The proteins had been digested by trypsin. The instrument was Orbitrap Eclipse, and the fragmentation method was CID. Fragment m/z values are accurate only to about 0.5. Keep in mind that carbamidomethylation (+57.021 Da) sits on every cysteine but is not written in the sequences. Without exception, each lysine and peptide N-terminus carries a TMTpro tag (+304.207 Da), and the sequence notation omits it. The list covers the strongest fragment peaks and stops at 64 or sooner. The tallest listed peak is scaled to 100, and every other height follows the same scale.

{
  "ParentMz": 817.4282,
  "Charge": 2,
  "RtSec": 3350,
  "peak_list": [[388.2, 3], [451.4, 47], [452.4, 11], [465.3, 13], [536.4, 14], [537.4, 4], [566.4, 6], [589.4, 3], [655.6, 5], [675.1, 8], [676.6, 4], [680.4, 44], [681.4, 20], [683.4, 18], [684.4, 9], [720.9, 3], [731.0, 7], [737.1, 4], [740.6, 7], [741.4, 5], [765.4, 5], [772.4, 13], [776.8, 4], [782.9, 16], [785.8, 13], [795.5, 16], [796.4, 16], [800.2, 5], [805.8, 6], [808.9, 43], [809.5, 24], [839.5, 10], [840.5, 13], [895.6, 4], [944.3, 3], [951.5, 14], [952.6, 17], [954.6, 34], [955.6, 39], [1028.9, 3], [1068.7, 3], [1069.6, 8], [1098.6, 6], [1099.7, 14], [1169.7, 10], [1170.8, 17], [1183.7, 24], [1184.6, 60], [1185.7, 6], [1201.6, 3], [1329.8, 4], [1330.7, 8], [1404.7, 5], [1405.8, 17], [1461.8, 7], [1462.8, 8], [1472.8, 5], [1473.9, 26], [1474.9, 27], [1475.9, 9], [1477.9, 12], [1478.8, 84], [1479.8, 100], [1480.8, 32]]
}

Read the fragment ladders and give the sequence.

The neutral mass of the precursor (m/z 817.4282, 2+) is 1632.842 Da.

The y ions, taken from the C-terminus, build up from water plus a proton (19.018):
y1 451.4: +432.4 = K(+304.21)
y2 566.4: +115.0 = D
y3 680.4: +114.0 = N
y4 795.5: +115.1 = D
y 951.5: +156.0 = a gap that could be R, or G + V
y 1098.6: +147.1 = F
y 1169.7: +71.1 = A
Step from the last y ion to MH+: 464.1 = C(+57.02) with the terminal +304.21

The b series goes from the N-terminus, and its starting value is a proton (1.007):
b1 465.3: +464.3 = C(+57.02) with the terminal +304.21
b2 536.4: +71.1 = A
b3 683.4: +147.0 = F
b4 740.6: +57.2 = G
b5 839.5: +98.9 = V
b6 954.6: +115.1 = D
b7 1068.7: +114.1 = N
b8 1183.7: +115.0 = D
Final b -> MH+ less water: 432.1 = K(+304.21)

The sequence assigned to this spectrum is CAFGVDNDK, and its computed mass is 1632.843 Da.

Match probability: 0.99
Interpreted peaks:
m/z 451.4: y1
m/z 452.4: y1 isotope
m/z 465.3: b1
m/z 536.4: b2
m/z 537.4: b2 isotope
m/z 566.4: y2
m/z 680.4: y3
m/z 681.4: y3 isotope
m/z 683.4: b3
m/z 684.4: b3 isotope
m/z 740.6: b4
m/z 795.5: y4
m/z 808.9: prec-H2O²⁺
m/z 839.5: b5
m/z 951.5: y6
m/z 954.6: b6
m/z 1068.7: b7
m/z 1098.6: y7
m/z 1169.7: y8
m/z 1183.7: b8